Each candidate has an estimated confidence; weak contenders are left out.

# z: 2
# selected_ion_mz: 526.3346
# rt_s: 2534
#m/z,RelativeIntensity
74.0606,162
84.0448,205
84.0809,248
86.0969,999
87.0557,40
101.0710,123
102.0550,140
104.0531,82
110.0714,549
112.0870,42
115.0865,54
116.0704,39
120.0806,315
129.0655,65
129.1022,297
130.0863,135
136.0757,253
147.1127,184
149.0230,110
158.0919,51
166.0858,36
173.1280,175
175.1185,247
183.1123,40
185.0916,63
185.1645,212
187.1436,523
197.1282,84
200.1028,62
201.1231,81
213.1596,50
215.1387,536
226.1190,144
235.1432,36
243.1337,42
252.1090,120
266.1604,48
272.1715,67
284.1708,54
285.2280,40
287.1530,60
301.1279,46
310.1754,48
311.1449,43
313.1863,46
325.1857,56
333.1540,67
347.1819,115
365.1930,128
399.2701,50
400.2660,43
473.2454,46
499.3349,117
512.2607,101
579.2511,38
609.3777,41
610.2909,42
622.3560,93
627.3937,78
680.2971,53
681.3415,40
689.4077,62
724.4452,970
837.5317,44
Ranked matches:
1) TLIPQVKPR - 0.99
Modified residues: none; Theoretical neutral mass: 1050.6550 Da; Matched intensity: 52%; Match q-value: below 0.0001; Protein: Putative 60s ribosomal protein L3 (A0A3Q0KFH7); Protein's organism: Schistosoma mansoni; Measured neutral mass: 1050.655 Da; Order taken from the database: T1-L2
Interpreted peaks: a1 74.0606; Imm-Q-NH3 84.0448; Imm-K-NH3 84.0809; Imm-L/I 86.0969; Imm-Q 101.0710; Imm-R-NH3 112.0870; y1-NH3 158.0919; y1 175.1185; a2 187.1436; b2-H2O 197.1282; b2 215.1387; internal PQ 226.1190; y2 272.1715; internal PQV 325.1857; y3 400.2660; y4 499.3349; y5 627.3937; y6 724.4452; y7 837.5317

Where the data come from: The biological source of the sample is Schistosoma mansoni. Conditions of this sample: material: male head; time: adult, 45 days after mouse infection; sex: male. The protease used was trypsin.